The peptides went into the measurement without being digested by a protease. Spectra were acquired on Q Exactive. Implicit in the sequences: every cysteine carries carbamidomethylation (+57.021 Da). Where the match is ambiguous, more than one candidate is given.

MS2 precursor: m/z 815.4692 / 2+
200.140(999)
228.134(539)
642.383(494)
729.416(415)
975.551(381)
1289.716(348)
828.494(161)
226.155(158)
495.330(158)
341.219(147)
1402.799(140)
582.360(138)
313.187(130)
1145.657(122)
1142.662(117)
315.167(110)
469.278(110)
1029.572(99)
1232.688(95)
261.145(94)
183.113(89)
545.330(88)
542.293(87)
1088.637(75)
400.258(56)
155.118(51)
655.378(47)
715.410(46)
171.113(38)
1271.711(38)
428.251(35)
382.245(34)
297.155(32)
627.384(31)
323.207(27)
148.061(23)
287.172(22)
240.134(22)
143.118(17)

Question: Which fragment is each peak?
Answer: 148.06 = y1 +E; 261.15 = y2 +L; 545.33 = y5 +KGV; 642.38 = y6 +P; 729.42 = y7 +S; 975.55 = y9 +FV; 1088.64 = y10 +I; 1145.66 = y11 +G; 1232.69 = y12 +S; 1289.72 = y13 +G; 1402.80 = y14 +I; 228.13 = b2 +NI; 341.22 = b3 +I; 542.29 = b6 +GSG; 655.38 = b7 +I; 1271.71 = y13-18; 323.21 = b3-18; 200.14 = a2; 627.38 = a7; 143.12 = int IG-28; 171.11 = int IG; 226.16 = int PK; 313.19 = int SPK; 315.17 = int IGSG; 382.25 = int PKGV; 495.33 = int PKGVL

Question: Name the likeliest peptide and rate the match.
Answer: NIIGSGIFVSPKGVLE
Estimated confidence: 0.99

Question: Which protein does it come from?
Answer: Large neutral amino acids transporter small subunit 2 (Slc7a8, Q9QXW9, Mus musculus), residues 51 to 66.

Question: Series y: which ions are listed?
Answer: y1, y2, y5, y6, y7, y9, y10, y11, y12, y13 and y14.

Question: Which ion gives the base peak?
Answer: m/z 200.140 represents a2, namely the first 2 residues (NI), charge 1+, minus CO.